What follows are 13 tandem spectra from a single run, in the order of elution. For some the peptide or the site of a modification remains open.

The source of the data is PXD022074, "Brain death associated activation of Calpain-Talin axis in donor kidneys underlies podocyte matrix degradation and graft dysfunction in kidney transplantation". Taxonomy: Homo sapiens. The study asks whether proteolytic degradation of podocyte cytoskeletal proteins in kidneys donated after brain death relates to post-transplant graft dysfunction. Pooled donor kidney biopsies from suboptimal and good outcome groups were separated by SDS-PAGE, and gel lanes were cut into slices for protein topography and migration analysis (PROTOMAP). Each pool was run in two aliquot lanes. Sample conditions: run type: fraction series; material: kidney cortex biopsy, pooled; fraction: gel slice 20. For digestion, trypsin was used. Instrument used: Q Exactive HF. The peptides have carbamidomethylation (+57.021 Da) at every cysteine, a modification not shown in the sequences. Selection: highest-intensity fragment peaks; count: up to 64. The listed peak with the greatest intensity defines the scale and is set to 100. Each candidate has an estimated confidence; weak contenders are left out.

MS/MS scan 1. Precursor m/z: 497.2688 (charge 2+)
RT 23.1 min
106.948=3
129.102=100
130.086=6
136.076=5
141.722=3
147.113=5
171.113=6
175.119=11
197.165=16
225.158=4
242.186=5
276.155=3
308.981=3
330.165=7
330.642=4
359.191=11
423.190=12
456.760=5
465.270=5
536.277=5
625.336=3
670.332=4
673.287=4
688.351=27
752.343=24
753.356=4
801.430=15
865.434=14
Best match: KLSEIM(+15.99)EK
Reliability: 99%
Modifications: oxidation on M6 | Chemical formula: C42H76N10O15S | Monoisotopic mass: 992.5212 Da | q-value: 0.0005 | Protein: Adenylate kinase isoenzyme 1 (AK1, P00568) | Protein positions: 56-63 | Neutral mass: 992.523 Da | Residues whose order the peaks leave open: S3-E4
Peak labels:
ion	m/z
y1-H2O	129.102
y1-NH3	130.086
y1	147.113
b2-NH3	225.158
b2	242.186
y2	276.155
LSE internal	330.165
y3-CH4SO	359.191
y3	423.190
p-CH4SO++	465.270
y4	536.277
y6-CH4SO	688.351
y6	752.343
y7-CH4SO	801.430
y7	865.434

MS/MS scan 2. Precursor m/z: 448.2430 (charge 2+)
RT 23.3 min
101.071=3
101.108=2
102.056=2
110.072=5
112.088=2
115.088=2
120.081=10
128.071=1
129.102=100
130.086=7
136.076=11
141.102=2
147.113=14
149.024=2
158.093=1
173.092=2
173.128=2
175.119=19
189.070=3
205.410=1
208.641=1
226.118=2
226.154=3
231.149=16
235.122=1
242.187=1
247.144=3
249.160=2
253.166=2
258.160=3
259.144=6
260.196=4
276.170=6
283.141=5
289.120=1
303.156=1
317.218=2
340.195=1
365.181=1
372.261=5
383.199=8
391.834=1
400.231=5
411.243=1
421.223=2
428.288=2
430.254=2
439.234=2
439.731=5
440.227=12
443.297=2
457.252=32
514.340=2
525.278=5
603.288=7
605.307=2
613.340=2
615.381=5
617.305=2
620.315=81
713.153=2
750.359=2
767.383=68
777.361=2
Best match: KFYGPQR
Reliability: 99%
Modifications: none | Chemical formula: C42H62N12O10 | Monoisotopic mass: 894.4712 Da | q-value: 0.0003 | Protein: Peroxiredoxin-like 2A (PRXL2A, Q9BRX8) | Protein positions: 139-145 | Neutral mass: 894.471 Da | Residues whose order the peaks leave open: P5-Q6
Peak labels:
ion	m/z
imm Q	101.071
a1	101.108
imm R-NH3	112.088
imm F	120.081
imm Y	136.076
y1-NH3	158.093
y1	175.119
PQ internal	226.118
b2-H2O	258.160
b2-NH3	259.144
b2	276.170
GPQ internal	283.141
y3-NH3	383.199
y3	400.231
a3	411.243
b3-H2O	421.223
b3	439.234
p-NH3++	439.731
y4-NH3	440.227
y4	457.252
y5-NH3	603.288
y5	620.315
y6-NH3	750.359
y6	767.383

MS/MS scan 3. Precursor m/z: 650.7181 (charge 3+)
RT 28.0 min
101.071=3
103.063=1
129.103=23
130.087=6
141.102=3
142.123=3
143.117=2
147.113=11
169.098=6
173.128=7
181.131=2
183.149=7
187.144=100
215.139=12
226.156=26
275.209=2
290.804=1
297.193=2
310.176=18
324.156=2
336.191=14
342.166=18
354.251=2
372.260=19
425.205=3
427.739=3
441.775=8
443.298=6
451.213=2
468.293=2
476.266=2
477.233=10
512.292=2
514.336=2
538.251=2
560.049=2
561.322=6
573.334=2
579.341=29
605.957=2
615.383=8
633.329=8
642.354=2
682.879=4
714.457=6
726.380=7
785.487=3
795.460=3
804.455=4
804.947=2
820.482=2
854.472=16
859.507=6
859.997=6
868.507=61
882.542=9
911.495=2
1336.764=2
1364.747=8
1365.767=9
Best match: TIPITREEKPAVTAAPKK
Reliability: 99%
Modifications: none | Chemical formula: C87H152N24O26 | Monoisotopic mass: 1949.1310 Da | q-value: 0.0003 | Protein: Alpha-crystallin B chain (CRYAB, P02511) | Protein positions: 158-175 | Neutral mass: 1949.132 Da | Residues whose order the peaks leave open: T1-I2, P3-K9
Peak labels:
ion	m/z
y1-H2O	129.103
y1-NH3	130.087
PA-CO internal	141.102
y1	147.113
PA internal	169.098
a2	187.144
b2	215.139
KP internal	226.156
y2	275.209
KPA internal	297.193
y3-H2O	354.251
y3	372.260
y9++	441.775
y4	443.298
PITR internal	468.293
y5	514.336
y16+++	579.341
y6	615.383
y7	714.457
PITREE internal	726.380
y8	785.487
y16-H2O++	859.507
y16-NH3++	859.997
y16++	868.507
y9	882.542

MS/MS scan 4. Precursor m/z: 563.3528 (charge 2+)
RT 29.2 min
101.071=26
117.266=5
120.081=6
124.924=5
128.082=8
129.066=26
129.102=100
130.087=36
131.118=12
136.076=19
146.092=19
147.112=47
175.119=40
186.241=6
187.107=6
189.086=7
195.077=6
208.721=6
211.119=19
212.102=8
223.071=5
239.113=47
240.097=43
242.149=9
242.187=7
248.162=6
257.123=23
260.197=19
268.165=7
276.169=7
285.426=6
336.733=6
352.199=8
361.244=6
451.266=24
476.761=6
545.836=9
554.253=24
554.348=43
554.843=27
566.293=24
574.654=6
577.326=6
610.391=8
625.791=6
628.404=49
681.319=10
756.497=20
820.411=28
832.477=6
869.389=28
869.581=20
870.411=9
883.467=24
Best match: QQIKPAVTIK
Reliability: 99%
Modifications: none | Chemical formula: C51H92N14O14 | Monoisotopic mass: 1124.6917 Da | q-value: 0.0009 | Protein: COMM domain-containing protein 2 (COMMD2, Q86X83) | Protein positions: 142-151 | Neutral mass: 1124.691 Da | Residues whose order the peaks leave open: P5-V7
Peak labels:
ion	m/z
a1	101.071
y1-H2O	129.102
y1-NH3	130.087
y1	147.112
b2-H2O	239.113
b2-NH3	240.097
QI internal	242.149
y2-H2O	242.187
b2	257.123
y2	260.197
PAV internal	268.165
b3-H2O	352.199
y3	361.244
p-H2O++	554.348
p-NH3++	554.843
y6-H2O	610.391
y6	628.404
y7	756.497
y8	869.581

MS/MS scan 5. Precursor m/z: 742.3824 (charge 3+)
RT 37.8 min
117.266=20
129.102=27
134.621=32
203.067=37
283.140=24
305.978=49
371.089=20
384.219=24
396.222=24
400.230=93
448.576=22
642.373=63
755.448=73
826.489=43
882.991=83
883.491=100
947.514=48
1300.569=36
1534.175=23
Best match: SDEEGQALRGDAAVALNKGPAR
Reliability: 90%
Modifications: none | Chemical formula: C91H153N31O34 | Monoisotopic mass: 2224.1196 Da | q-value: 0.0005 | Protein: Ras-related protein Rab-17 (RAB17, Q9H0T7) | Protein positions: 184-205 | Neutral mass: 2224.125 Da | Residues whose order the peaks leave open: S1-D2, G5-A13, N17-K18, G19-R22
Peak labels:
ion	m/z
b2	203.067
y4	400.230
y6	642.373
y7	755.448
y8	826.489
y18++	882.991
y18++ isotope	883.491
y19++	947.514
b13	1300.569

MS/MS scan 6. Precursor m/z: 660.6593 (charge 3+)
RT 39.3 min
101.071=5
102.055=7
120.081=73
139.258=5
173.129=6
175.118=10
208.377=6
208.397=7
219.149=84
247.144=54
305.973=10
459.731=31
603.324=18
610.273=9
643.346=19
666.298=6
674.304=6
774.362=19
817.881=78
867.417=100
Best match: FVVSSLQGEDCREAVQR
Reliability: 90%
Modifications: only the fixed ones | Chemical formula: C82H134N26O29S | Monoisotopic mass: 1978.9531 Da | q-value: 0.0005 | Protein: COMM domain-containing protein 5 (COMMD5, Q9GZQ3) | Protein positions: 54-70 | Neutral mass: 1978.956 Da | Residues whose order the peaks leave open: F1-V2, S5-L6, G8-D10, C11-Q16
Peak labels:
ion	m/z
imm Q	101.071
imm E	102.055
imm F	120.081
y1	175.118
a2	219.149
b2	247.144
y7++	459.731
y10++	610.273
y11++	674.304
y13++	774.362
y14++	817.881
y15++	867.417

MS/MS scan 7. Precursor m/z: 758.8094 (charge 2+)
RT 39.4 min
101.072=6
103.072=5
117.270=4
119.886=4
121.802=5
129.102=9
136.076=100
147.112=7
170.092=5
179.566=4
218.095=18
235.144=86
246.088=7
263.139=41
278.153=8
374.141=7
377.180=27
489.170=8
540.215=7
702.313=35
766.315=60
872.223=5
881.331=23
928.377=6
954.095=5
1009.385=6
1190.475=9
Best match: YVNMQDPEM(+15.99)DMK
Reliability: 95%
Runners-up: YVNMQDPEMDM(+15.99)K - 5%
Positional isomers that this scan does not fully resolve.
Modifications: oxidation on M9 | Chemical formula: C62H97N15O23S3 | Monoisotopic mass: 1515.6044 Da | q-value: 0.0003 | Protein: NADH dehydrogenase [ubiquinone] iron-sulfur protein 8, mitochondrial (NDUFS8, O00217) | Protein positions: 38-49 | Neutral mass: 1515.604 Da | Residues whose order the peaks leave open: Y1-V2, P7-E8, M9-D10
Peak labels, assuming the first:
ion	m/z
imm Q	101.072
y1-H2O	129.102
imm Y	136.076
y1	147.112
NM-CO internal	218.095
a2	235.144
NM internal	246.088
b2	263.139
y2	278.153
b3	377.180
y4	540.215
y6-CH4SO	702.313
y6	766.315
y7	881.331
y8	1009.385
y10-CH4SO	1190.475

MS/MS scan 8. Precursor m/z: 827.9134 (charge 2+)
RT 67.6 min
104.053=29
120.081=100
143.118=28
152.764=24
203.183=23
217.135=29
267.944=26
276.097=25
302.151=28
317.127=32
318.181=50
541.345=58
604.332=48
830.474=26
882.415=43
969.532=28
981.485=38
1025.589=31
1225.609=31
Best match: GAMGIMLVYDITNEK
Reliability: 90%
Modifications: none | Chemical formula: C72H119N17O23S2 | Monoisotopic mass: 1653.8106 Da | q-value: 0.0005 | Neutral mass: 1653.812 Da | Residues whose order the peaks leave open: G1-G4, M6-L7, Y9-D10, I11-K15
Peak labels:
ion	m/z
imm M	104.053
MGI internal	302.151
b4	317.127
y5	604.332
y7	882.415
y8	981.485
y10	1225.609

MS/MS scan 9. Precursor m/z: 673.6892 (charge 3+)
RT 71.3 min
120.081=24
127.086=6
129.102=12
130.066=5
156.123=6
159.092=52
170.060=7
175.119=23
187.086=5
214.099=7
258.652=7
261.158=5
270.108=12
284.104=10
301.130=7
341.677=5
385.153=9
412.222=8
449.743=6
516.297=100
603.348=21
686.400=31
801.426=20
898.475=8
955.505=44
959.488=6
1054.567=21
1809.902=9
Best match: WNFEKFLVGPDGIPIMR
Reliability: 99%
Modifications: none | Chemical formula: C96H143N23O23S | Monoisotopic mass: 2018.0448 Da | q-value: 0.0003 | Protein: Glutathione peroxidase 3 (GPX3, P22352) | Protein positions: 181-197 | Neutral mass: 2018.046 Da | Residues whose order the peaks leave open: W1-N2, F3-L7, G12-I13, P14-M16
Peak labels:
ion	m/z
imm F	120.081
imm W	159.092
y1	175.119
y4++	258.652
FL internal	261.158
GPD internal	270.108
b2-NH3	284.104
b2	301.130
y8++	449.743
y4	516.297
y6	686.400
y7	801.426
y8	898.475
y9	955.505
y10	1054.567

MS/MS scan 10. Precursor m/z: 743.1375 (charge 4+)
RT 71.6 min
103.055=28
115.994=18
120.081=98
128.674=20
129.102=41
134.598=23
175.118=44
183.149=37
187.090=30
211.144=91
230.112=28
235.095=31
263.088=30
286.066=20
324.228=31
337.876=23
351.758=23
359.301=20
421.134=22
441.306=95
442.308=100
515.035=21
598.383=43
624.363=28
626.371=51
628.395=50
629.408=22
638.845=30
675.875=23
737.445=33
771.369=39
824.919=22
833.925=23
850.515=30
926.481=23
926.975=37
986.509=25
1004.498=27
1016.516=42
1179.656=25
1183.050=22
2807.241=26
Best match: KLLDVTCSSLSVTQEEAEELLQALHR
Reliability: 90%
Modifications: only the fixed ones | Chemical formula: C126H213N35O45S | Monoisotopic mass: 2968.5176 Da | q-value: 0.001 | Protein: COMM domain-containing protein 9 (COMMD9, Q9P000) | Protein positions: 41-66 | Neutral mass: 2968.521 Da | Residues whose order the peaks leave open: K1-S9, S11-V12, T13-E16, A17-E19, Q22-H25
Peak labels:
ion	m/z
y1	175.118
y5	624.363
y6	737.445
y14-H2O++	824.919
y14++	833.925
y7	850.515
y16++	926.975
b9-H2O	986.509
b9	1004.498
y10	1179.656

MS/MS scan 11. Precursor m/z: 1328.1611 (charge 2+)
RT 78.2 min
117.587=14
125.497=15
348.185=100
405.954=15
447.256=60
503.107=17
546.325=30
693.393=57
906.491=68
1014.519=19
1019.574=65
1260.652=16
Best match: AWNGGFSGNLEGEGFILGGVFVVGSGK
Reliability: 60%
Neutral mass: 2654.308 Da
Peak labels:
ion	m/z
y4	348.185
y5	447.256
y6	546.325
y7	693.393
y10	906.491
y11	1019.574

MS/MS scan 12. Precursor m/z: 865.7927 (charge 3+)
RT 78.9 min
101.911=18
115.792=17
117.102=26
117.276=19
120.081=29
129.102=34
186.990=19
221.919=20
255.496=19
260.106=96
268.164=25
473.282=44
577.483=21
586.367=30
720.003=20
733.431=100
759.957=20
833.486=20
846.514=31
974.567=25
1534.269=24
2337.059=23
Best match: VCVIDEIGKMELFSQLFIQAVR
Reliability: 90%
Modifications: only the fixed ones | Chemical formula: C117H191N29O33S2 | Monoisotopic mass: 2594.3601 Da | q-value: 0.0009 | Protein: Cancer-related nucleoside-triphosphatase (NTPCR, Q9BSD7) | Protein positions: 109-130 | Neutral mass: 2594.356 Da | Residues whose order the peaks leave open: V1-C2, V3-S14, Q19-R22
Peak labels:
ion	m/z
imm F	120.081
b2	260.106
y4	473.282
y5	586.367
y6	733.431
y7	846.514
y8	974.567

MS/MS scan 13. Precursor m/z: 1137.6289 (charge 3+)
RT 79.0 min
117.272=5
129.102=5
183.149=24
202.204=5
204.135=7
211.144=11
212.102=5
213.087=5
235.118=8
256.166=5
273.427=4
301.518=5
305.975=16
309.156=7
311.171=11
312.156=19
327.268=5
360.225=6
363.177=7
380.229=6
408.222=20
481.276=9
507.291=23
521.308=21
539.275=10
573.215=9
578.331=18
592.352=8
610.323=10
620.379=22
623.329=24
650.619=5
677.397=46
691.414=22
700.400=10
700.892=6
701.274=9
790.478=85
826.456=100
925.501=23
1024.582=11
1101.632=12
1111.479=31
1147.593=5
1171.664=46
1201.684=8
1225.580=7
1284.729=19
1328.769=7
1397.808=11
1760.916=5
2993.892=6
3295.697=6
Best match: LPPNVVAVPDVVQAAEDADILIFVVPHQFIGK
Reliability: 90%
Modifications: none | Chemical formula: C160H252N38O44 | Monoisotopic mass: 3409.8650 Da | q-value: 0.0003 | Protein: Glycerol-3-phosphate dehydrogenase [NAD(+)], cytoplasmic (GPD1, P21695) | Protein positions: 69-100 | Neutral mass: 3409.865 Da | Residues whose order the peaks leave open: L1-P2, P3-V5, P9-V11, V12-Q13, A14-I20, P26-H27, Q28-I30, G31-K32
Peak labels:
ion	m/z
y1-H2O	129.102
a2	183.149
y2	204.135
b2	211.144
PN internal	212.102
PD internal	213.087
PH internal	235.118
PPN internal	309.156
PNV internal	311.171
VPD internal	312.156
IFV internal	360.225
PHQ internal	363.177
PPNV internal	408.222
PNVVA internal	481.276
PPNVV internal	507.291
b5	521.308
PPNVVA internal	578.331
y5	592.352
PDVVQA internal	610.323
b6	620.379
PHQFI internal	623.329
b7	691.414
b8	790.478
y7	826.456
y9	1024.582
b11	1101.632
y10	1171.664
y11	1284.729
b13	1328.769
y12	1397.808